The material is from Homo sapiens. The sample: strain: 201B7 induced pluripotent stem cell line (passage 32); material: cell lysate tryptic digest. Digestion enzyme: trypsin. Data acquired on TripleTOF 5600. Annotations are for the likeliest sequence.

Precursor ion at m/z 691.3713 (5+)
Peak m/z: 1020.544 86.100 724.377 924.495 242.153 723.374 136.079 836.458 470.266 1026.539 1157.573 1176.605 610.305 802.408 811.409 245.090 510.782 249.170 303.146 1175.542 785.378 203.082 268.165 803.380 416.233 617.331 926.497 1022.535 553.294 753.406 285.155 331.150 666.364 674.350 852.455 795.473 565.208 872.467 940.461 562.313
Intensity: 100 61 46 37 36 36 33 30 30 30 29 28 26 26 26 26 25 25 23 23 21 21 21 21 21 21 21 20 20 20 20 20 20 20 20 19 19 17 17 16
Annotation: y6 (666.36), y7 +G (723.37), y8 +L (836.46), y10 +PS (1020.54), y10(2+) (510.78), b2 +AM (203.08), b8-NH3 (852.46), a3 (303.15), internal-PGL (268.17)
Top candidate: AMQALLQIQQGLQTLQTEAPGLVPSLGSFGISR (60%)